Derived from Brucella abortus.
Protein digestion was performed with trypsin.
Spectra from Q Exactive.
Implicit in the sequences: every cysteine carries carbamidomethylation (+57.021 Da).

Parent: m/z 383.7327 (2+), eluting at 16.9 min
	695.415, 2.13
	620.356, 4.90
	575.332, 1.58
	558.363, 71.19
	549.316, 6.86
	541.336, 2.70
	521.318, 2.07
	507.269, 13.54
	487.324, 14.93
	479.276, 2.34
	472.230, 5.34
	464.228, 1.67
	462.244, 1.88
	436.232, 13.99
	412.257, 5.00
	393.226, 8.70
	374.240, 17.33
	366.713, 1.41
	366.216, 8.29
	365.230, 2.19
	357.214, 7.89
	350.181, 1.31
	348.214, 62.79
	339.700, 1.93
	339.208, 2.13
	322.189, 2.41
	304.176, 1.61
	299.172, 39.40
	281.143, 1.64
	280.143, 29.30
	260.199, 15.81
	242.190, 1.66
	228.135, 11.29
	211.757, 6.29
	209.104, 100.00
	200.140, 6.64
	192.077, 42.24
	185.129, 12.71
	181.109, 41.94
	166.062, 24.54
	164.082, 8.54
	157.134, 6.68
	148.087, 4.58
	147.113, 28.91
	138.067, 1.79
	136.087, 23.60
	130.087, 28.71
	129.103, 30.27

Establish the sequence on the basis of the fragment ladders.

For precursor m/z 383.7327 and charge 2+: neutral mass 765.451 Da.

y series, C-terminal residue first, counted from water plus a proton (19.018):
y1 147.113: +128.095 = K
y2 260.199: +113.086 = L/I
y3 374.240: +114.041 = N
y4 487.324: +113.084 = L/I
y5 558.363: +71.039 = A
y6 695.415: +137.052 = H
Mass difference, last y ion to MH+: 71.04 = A

b series, N-terminal end first, starting from the mass of a proton (1.007):
b2 209.104: +208.097 = tentatively A + H, order unknown
b3 280.143: +71.039 = A
b4 393.226: +113.083 = L/I
b5 507.269: +114.043 = N
b6 620.356: +113.087 = L/I
Gap from the last b ion to MH+ - H2O: 128.09 = K

Answer: the peptide is AHALNLK, with calculated mass 765.450 Da. The masses do not tell L from I, so that choice is not read from the ladders.

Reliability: 0.99
Assigned peaks:
- 129.103: y1-H2O
- 130.087: y1-NH3
- 147.113: y1
- 157.134: internal AL-CO
- 181.109: a2
- 185.129: internal AL
- 200.140: internal LN-CO
- 209.104: b2
- 228.135: internal LN
- 260.199: y2
- 280.143: b3
- 299.172: internal ALN
- 322.189: internal HAL
- 339.700: y6-NH3(2+)
- 348.214: y6(2+)
- 357.214: y3-NH3
- 365.230: a4
- 374.240: y3
- 393.226: b4
- 412.257: internal ALNL
- 436.232: internal HALN
- 479.276: a5
- 487.324: y4
- 507.269: b5
- 541.336: y5-NH3
- 558.363: y5
- 620.356: b6
- 695.415: y6